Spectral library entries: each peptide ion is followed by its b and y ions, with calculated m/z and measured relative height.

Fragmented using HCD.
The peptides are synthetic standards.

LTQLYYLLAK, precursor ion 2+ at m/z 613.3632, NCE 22
147.113,0.10 y1; 215.139,0.73 b2; 218.150,0.22 y2; 331.234,0.21 y3; 343.198,0.49 b3; 385.726,0.06 y6++; 444.318,0.18 y4; 456.282,0.32 b4;
506.297,0.90 y8++; 556.821,0.52 y9++; 607.381,0.48 y5; 619.345,0.11 b5; 770.445,1.00 y6; 782.408,0.04 b6; 883.529,0.83 y7; 895.492,0.05 b7;
1008.576,0.04 b8; 1011.587,0.85 y8; 1079.614,0.03 b9; 1112.635,0.16 y9

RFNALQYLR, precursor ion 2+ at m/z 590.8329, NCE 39
175.119,1.00 y1; 245.132,0.06 b4++; 288.203,0.07 y2; 301.674,0.06 b5++; 304.177,0.04 b2; 365.703,0.04 b6++; 418.220,0.07 b3; 447.235,0.01 b7++;
451.266,0.09 y3; 489.257,0.34 b4; 579.325,0.10 y4; 602.341,0.41 b5; 692.409,0.12 y5; 730.399,0.54 b6; 763.446,0.27 y6; 877.489,0.33 y7;
893.463,0.29 b7; 1006.547,0.12 b8; 1024.557,0.37 y8

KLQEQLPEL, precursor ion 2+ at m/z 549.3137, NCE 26
132.102,0.15 y1; 242.186,0.02 b2; 261.145,0.03 y2; 314.177,0.02 b5++; 358.197,0.78 y3; 370.245,0.05 b3; 370.719,0.04 b6++; 419.245,0.03 b7++;
471.281,0.07 y4; 483.766,0.02 b8++; 627.346,0.12 b5; 740.430,1.00 b6; 837.483,0.02 b7; 966.525,0.35 b8

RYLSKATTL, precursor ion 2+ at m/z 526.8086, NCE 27
132.102,0.10 y1; 233.150,1.00 y2; 334.197,0.18 y3; 360.214,0.09 b6++; 410.737,0.69 b7++; 433.256,0.32 b3; 461.261,0.62 b8++; 520.288,0.25 b4;
533.329,0.06 y5; 620.361,0.08 y6; 648.383,0.66 b5; 719.420,0.91 b6; 820.468,0.82 b7

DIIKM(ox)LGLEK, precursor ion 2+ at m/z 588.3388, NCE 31
147.113,0.50 y1; 229.118,0.98 b2; 276.155,0.25 y2; 342.202,0.20 b3; 389.239,0.08 y3; 394.223,0.05 b7++; 417.741,0.32 y7++; 446.261,0.27 y4;
470.297,0.05 b4; 474.283,1.00 y8++; 515.286,0.05 b9++; 530.825,0.22 y9++; 559.345,0.35 y5; 617.333,0.05 b5; 706.380,0.48 y6; 730.417,0.05 b6;
787.438,0.10 b7; 834.475,0.88 y7; 900.522,0.08 b8; 947.559,0.50 y8; 1029.565,0.08 b9

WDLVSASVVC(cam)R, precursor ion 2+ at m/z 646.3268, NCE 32
175.119,0.11 y1; 302.114,0.52 b2; 335.150,0.05 y2; 415.198,0.28 b3; 434.218,0.08 y3; 514.266,0.03 b4; 533.286,0.08 y4; 620.318,0.23 y5;
691.356,0.25 y6; 778.388,1.00 y7; 877.456,0.38 y8; 990.540,0.20 y9; 1105.567,0.15 y10

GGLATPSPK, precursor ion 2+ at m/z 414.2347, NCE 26
115.050,0.03 b2; 147.113,0.03 y1; 228.134,0.31 b3; 244.166,0.20 y2; 265.153,0.02 y5++; 299.171,0.07 b4; 331.198,0.06 y3; 357.213,0.03 y7++;
400.219,0.04 b5; 428.250,0.37 y4; 529.298,0.60 y5; 600.335,1.00 y6; 713.419,0.06 y7